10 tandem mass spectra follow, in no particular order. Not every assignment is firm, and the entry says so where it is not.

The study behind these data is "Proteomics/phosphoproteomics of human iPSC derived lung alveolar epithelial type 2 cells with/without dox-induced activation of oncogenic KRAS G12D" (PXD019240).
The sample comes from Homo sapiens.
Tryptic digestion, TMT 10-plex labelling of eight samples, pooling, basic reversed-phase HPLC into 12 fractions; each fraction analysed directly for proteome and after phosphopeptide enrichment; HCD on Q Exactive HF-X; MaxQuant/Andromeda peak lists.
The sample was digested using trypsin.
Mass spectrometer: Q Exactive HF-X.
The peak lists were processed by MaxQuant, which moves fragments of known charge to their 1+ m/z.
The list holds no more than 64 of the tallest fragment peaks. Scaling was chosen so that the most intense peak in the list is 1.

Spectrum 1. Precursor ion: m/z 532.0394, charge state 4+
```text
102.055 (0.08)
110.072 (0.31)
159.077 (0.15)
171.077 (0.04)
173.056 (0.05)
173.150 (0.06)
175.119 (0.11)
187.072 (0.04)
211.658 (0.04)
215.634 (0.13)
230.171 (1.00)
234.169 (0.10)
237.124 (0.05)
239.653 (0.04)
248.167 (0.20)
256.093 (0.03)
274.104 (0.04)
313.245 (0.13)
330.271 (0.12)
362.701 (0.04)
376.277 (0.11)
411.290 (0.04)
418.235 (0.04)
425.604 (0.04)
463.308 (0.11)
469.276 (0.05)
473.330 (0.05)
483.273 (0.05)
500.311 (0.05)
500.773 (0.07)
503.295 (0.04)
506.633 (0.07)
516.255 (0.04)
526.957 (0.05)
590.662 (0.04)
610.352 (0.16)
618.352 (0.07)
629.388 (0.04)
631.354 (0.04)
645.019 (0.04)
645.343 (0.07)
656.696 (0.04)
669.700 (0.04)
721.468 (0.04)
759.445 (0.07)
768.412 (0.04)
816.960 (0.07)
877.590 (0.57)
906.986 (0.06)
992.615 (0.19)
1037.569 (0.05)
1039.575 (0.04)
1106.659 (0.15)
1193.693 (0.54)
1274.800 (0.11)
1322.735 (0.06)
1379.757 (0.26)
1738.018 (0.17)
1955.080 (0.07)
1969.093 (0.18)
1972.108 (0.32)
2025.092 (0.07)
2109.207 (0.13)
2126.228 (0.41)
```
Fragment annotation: y1+ +K(tmt) (376.28), y2+ +S (463.31), y4+ +GK(tmt) (877.59), y5+ +D (992.62), y6+ +N (1106.66), y7+ +S (1193.69), y8+ +E (1322.74), y9+ +G (1379.76), b2+ +TG (159.08), b3+ +D (274.10), b3-H2O+ (256.09), int(GDDK(tmt)) (645.34), Imm-E (102.06), tag ion (230.17)
Ranked matches:
#1 TGDDK(tmt)GESNDGK(tmt)SK(tmt) (confidence 99%)
Matched intensity: 44% | Protein: Tyrosine-protein phosphatase non-receptor type 11 (PTPN11, Q06124) | Species: Homo sapiens

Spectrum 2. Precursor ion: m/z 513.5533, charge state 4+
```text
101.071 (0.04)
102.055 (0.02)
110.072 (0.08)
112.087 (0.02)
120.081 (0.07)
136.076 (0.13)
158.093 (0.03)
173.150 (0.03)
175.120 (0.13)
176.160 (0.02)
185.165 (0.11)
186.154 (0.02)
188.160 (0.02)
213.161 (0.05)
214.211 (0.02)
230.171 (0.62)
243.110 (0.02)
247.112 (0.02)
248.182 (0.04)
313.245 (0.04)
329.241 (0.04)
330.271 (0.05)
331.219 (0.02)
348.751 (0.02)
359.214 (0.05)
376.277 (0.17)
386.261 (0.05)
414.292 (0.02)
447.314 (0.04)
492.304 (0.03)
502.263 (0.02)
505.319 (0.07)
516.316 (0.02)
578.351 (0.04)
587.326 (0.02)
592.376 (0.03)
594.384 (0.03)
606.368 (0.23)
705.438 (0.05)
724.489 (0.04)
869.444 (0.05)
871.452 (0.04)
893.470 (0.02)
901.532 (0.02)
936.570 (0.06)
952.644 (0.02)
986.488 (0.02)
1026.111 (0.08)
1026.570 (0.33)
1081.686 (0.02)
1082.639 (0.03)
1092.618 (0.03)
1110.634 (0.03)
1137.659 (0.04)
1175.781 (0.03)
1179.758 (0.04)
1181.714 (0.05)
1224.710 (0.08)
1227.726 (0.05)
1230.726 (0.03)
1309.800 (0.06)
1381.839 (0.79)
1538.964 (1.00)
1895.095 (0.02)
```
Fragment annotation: y1+ +K(tmt) (376.28), y2+ +E (505.32), y3+ +T (606.37), y4+ +V (705.44), y6+ +K(tmt)I (1175.78), b2+ +IV (213.16), a2+ (185.17), Imm-Q (101.07), Imm-E (102.06), Imm-Y (136.08), tag ion (230.17)
Ranked matches:
#1 IVQNSNGYK(tmt)IVTEK(tmt) (confidence 85%)
#2 (tmt)-VEQGK(tmt)VMDVTEK(tmt) at M+1 (confidence 5%)
More than one peptide fits the precursor and some of the fragments.
Matched intensity: 27% | Protein: UDP-glucose 6-dehydrogenase (UGDH, O60701) | Species: Homo sapiens

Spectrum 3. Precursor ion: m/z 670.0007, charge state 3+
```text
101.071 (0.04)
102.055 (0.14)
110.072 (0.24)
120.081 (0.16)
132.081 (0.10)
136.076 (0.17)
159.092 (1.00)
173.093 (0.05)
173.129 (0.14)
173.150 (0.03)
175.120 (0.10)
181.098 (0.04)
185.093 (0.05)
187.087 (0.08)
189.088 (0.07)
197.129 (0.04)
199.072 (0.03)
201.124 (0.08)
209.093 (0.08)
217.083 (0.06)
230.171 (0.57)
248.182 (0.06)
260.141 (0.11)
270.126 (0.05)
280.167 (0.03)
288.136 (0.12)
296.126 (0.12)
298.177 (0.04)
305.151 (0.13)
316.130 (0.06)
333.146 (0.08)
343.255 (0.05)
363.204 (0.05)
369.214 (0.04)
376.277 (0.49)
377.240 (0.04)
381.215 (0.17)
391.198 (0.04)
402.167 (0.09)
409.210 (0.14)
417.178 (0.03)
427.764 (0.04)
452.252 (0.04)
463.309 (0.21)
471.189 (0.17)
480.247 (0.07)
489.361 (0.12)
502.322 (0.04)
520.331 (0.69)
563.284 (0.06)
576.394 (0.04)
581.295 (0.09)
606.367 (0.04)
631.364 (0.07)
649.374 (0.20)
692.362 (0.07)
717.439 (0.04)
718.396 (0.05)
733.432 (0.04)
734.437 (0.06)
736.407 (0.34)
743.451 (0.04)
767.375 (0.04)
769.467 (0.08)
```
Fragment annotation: y1+ +K(tmt) (376.28), y2+ +S (463.31), y3+ +G (520.33), y4+ +E (649.37), y5+ +S (736.41), y3-H2O+ (502.32), y4-H2O+ (631.36), y5-H2O+ (718.40), b2-H2O+ (209.09), b3-H2O+ (296.13), b4-H2O+ (409.21), b5-H2O+ (480.25), b6-H2O+ (581.30), b7-H2O+ (767.38), a1+ (102.06), int(AT) (173.09), int(SL-CO) (173.13), int(PS) (185.09), int(SE-CO) (189.09), int(SE-H2O) (199.07), int(SL) (201.12), int(SE) (217.08), int(TW-CO) (260.14), int(TW-H2O) (270.13), int(PSL-H2O) (280.17), int(TW) (288.14), int(PSL) (298.18), int(WE) (316.13), int(PSLA) (369.21), int(TWE) (417.18), Imm-W (159.09), tag ion (230.17)
Ranked matches:
#1 EPSLATWEATWSEGSK(tmt) (confidence 90%)
Matched intensity: 67% | Protein: LIM domain only protein 7 (LMO7, Q8WWI1) | Species: Homo sapiens

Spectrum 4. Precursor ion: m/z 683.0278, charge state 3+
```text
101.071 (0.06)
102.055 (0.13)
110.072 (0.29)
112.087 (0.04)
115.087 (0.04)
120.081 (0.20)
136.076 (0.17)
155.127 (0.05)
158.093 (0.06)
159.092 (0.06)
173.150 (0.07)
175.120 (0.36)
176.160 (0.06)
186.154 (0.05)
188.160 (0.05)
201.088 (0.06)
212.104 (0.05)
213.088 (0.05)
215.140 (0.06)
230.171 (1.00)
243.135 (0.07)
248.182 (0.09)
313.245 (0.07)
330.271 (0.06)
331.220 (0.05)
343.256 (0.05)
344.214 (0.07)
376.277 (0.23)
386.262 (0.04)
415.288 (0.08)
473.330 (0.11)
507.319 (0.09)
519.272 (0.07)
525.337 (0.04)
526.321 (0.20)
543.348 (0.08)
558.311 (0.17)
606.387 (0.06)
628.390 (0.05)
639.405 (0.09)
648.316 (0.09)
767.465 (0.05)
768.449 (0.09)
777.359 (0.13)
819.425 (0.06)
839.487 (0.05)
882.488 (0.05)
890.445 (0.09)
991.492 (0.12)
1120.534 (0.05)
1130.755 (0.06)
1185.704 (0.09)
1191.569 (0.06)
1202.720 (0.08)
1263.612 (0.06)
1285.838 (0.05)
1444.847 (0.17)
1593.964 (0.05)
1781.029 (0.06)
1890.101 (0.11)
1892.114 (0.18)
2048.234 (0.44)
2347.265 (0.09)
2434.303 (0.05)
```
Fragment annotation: y1+ +R (175.12), y4+ +C(cam)AL (519.27), y5+ +E (648.32), y6+ +E (777.36), y7+ +L (890.45), y8+ +T (991.49), y9+ +E (1120.53), y10+ +A (1191.57), b3+ +QGK(tmt) (543.35), b3-H2O+ (525.34), b3-NH3+ (526.32), b4-NH3+ (639.41), b5-H2O+ (767.47), b5-NH3+ (768.45), b6-NH3+ (839.49), a1+ (101.07), a2+ (158.09), Imm-E (102.06), Imm-R-NH3 (112.09), tag ion (230.17)
Ranked matches:
#1 QGK(tmt)LEAAETLEEC(cam)ALR (confidence 99%)
Matched intensity: 41% | Protein: Kinesin light chain 4 (KLC4, Q9NSK0) | Species: Homo sapiens

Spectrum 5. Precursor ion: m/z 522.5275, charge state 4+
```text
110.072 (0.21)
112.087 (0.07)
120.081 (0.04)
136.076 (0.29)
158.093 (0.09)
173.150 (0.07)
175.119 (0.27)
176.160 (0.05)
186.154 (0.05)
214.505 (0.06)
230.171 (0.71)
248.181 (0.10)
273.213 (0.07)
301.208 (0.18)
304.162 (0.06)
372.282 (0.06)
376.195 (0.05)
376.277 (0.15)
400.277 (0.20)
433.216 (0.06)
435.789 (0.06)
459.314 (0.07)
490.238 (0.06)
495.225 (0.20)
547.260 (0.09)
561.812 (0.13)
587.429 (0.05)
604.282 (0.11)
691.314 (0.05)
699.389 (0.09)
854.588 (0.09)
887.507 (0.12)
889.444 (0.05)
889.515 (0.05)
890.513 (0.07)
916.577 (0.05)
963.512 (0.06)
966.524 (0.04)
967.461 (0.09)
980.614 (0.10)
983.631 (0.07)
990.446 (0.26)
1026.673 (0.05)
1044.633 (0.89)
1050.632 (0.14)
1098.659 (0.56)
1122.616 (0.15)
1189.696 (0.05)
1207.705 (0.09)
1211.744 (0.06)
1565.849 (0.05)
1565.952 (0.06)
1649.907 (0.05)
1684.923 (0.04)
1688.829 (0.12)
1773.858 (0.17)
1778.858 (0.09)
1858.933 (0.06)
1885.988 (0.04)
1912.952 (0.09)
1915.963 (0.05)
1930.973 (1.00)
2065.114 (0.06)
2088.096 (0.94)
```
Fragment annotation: no ion series assigned
Ranked matches: unidentified

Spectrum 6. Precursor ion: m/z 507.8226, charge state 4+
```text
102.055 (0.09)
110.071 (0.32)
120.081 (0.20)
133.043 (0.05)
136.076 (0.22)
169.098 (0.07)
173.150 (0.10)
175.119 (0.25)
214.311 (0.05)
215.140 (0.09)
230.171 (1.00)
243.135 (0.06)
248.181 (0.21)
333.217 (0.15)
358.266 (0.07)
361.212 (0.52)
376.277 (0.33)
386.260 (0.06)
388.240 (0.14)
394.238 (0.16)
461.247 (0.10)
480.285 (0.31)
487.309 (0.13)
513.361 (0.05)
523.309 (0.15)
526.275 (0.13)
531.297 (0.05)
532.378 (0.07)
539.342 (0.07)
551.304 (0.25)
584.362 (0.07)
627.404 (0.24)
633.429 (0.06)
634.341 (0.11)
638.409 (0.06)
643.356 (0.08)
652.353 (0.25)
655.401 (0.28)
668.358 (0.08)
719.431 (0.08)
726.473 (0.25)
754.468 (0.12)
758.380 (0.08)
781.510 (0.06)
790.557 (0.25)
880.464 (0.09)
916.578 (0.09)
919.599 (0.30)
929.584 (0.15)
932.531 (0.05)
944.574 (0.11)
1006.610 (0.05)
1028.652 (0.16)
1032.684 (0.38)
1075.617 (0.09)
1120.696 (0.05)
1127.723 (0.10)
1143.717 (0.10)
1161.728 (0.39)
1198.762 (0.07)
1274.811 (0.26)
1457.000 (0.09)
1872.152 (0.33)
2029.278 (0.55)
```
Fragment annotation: y1+ +K(tmt) (376.28), y3+ +GK(tmt) (790.56), y4+ +E (919.60), y5+ +L (1032.68), y6+ +E (1161.73), y7+ +L (1274.81), b1+ +(tmt)-K (358.27), b2+ +E (487.31), b3+ +P (584.36), b4+ +A (655.40), b5+ +V (754.47), y6-H2O+ (1143.72), a4+ (627.40), a5+ (726.47), Imm-E (102.06), tag ion (230.17)
Ranked matches:
#1 (tmt)-KEPAVLELEGK(tmt)K(tmt) (confidence 55%)
#2 K(tmt)EPAVLELEGK(tmt)K(tmt) (confidence 45%)
The peaks do not settle the modification site.
Protein: Adenylyl cyclase-associated protein 1 (CAP1, Q01518) | Species: Homo sapiens

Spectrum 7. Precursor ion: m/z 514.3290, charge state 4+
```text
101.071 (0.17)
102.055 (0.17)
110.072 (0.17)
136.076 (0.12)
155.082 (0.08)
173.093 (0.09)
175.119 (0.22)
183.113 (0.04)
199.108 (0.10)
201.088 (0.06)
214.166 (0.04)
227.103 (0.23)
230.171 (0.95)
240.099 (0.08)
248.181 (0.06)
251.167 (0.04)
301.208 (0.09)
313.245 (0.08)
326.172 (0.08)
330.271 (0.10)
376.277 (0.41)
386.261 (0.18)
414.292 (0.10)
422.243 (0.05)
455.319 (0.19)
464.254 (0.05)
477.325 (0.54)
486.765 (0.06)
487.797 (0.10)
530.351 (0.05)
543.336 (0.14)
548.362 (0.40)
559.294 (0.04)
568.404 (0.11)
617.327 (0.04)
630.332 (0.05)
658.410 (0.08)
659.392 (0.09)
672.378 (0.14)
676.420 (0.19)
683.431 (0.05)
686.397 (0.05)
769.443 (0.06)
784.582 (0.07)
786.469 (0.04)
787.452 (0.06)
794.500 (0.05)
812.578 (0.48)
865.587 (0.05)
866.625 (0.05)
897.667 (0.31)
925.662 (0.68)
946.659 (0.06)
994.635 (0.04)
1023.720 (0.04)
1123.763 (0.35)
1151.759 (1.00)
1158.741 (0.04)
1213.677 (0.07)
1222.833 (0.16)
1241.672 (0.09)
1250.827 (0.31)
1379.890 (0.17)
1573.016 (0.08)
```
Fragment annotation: y1+ +K(tmt) (376.28), y2+ +T (477.33), y3+ +A (548.36), y4+ +Q (676.42), b2+ +K(tmt)P (455.32), b3+ +K(tmt) (812.58), b4+ +L (925.66), b6+ +PE (1151.76), b7+ +V (1250.83), y3-H2O+ (530.35), y4-H2O+ (658.41), y4-NH3+ (659.39), y5-H2O+ (786.47), y5-NH3+ (787.45), a1+ (330.27), a3+ (784.58), a4+ (897.67), a6+ (1123.76), a7+ (1222.83), int(AT-H2O) (155.08), int(AT) (173.09), int(PE-CO) (199.11), int(PE) (227.10), int(PEV) (326.17), int(PK(tmt)L) (568.40), int(PK(tmt)LPE) (794.50), Imm-Q (101.07), Imm-E (102.06), tag ion (230.17)
Ranked matches:
#1 K(tmt)PK(tmt)LPEVQQATK(tmt) (confidence 98%)
Matched intensity: 73% | Protein: Treacle protein (TCOF1, Q13428) | Species: Homo sapiens

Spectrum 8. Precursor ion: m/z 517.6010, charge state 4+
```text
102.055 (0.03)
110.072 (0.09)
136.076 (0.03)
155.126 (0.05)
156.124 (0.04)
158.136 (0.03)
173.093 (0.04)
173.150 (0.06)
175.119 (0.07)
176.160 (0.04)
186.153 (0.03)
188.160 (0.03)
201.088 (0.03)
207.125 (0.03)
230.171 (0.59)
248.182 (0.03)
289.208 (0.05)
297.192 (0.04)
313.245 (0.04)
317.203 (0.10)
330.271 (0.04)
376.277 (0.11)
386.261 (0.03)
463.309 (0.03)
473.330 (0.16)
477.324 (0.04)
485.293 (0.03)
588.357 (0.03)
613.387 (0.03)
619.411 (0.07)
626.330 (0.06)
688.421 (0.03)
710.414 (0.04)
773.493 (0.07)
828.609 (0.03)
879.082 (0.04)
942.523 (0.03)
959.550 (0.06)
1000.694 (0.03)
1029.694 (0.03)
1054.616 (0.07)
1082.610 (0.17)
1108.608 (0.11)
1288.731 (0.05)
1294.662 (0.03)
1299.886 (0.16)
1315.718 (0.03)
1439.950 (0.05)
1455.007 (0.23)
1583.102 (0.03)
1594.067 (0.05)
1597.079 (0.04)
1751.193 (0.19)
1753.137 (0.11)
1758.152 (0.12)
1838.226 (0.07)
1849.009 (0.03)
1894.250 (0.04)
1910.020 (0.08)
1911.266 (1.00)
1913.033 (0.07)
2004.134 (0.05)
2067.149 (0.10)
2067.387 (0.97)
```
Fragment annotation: y1+ +K(tmt) (376.28), y2+ +P (473.33), y5+ +AVK(tmt) (1000.69), y7+ +PK(tmt) (1455.01), b4+ (613.39), b8++ (619.41), parent+ (2067.39), tag ion (230.17)
Ranked matches:
#1 SPAK(tmt)PK(tmt)AVK(tmt)PK(tmt) (confidence 75%)
#2 other (confidence 25%)

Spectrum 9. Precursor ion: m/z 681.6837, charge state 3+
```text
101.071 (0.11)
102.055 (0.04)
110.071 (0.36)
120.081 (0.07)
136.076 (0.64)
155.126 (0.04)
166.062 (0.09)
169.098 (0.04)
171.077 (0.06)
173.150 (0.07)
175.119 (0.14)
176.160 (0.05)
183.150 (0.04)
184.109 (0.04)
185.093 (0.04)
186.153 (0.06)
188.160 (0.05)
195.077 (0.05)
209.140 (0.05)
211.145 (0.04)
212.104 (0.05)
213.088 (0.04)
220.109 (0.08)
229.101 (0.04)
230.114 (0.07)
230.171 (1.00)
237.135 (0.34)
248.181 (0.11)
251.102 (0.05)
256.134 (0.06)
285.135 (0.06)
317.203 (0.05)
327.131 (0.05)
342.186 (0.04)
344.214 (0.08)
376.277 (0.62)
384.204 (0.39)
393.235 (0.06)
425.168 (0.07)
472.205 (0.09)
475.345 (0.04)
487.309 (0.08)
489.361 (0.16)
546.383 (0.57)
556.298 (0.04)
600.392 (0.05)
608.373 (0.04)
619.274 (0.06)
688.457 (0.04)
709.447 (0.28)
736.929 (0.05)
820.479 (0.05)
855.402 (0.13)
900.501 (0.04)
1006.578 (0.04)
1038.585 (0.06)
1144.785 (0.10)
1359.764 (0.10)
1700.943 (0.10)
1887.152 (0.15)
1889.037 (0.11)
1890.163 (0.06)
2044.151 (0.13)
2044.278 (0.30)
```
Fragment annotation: y1+ +K(tmt) (376.28), y2+ +L (489.36), y3+ +G (546.38), y4+ +Y (709.45), b2+ +VH (237.14), b3+ +F (384.20), b8+ (855.40), y5-NH3+ (820.48), a2+ (209.14), int(PA) (169.10), int(TQ-H2O) (212.10), int(TQ) (230.11), int(YS) (251.10), int(HF) (285.14), int(PASTD) (472.21), Imm-Q (101.07), Imm-H (110.07), Imm-F (120.08), Imm-Y (136.08), tag ion (230.17)
Ranked matches:
#1 VHFPASTDYSTQYGLK(tmt) (confidence 90%)
Matched intensity: 63% | Protein: Plakophilin-4 (PKP4, Q99569) | Species: Homo sapiens

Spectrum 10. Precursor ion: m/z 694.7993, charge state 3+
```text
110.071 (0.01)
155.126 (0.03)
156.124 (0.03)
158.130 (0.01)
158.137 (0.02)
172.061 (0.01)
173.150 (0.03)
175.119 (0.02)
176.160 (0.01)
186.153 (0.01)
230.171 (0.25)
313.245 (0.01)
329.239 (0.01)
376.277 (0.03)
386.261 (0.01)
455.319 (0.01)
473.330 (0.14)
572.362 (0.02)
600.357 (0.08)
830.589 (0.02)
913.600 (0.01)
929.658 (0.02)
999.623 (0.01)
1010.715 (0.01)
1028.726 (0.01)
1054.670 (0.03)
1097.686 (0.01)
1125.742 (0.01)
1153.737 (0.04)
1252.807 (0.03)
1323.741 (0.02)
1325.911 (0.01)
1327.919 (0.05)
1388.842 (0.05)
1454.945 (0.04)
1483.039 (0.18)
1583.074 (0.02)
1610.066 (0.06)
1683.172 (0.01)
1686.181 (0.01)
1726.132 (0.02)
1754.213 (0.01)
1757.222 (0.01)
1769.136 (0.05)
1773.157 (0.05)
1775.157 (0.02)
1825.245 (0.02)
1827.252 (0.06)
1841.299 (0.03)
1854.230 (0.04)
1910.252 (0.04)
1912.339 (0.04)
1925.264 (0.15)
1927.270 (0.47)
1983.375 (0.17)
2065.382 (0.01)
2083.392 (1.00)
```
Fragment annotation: y1+ +K(tmt) (376.28), y2+ +P (473.33), y3+ +K(tmt) (830.59), y4+ +V (929.66), y5+ +V (1028.73), y7+ +PK(tmt) (1483.04), b3+ +(tmt)-AAK(succ) (600.36), b5+ +PK(tmt) (1054.67), b6+ +V (1153.74), b7+ +V (1252.81), b8+ +K(tmt) (1610.07), y2-H2O+ (455.32), a3+ (572.36), a6+ (1125.74), tag ion (230.17)
Ranked matches:
#1 (tmt)-AAK(succ)PK(tmt)VVK(tmt)PK(tmt) (confidence 85%)
#2 other (confidence 15%)
Matched intensity: 26% | Protein: Histone H1.2 (H1-2, P16403) | Species: Homo sapiens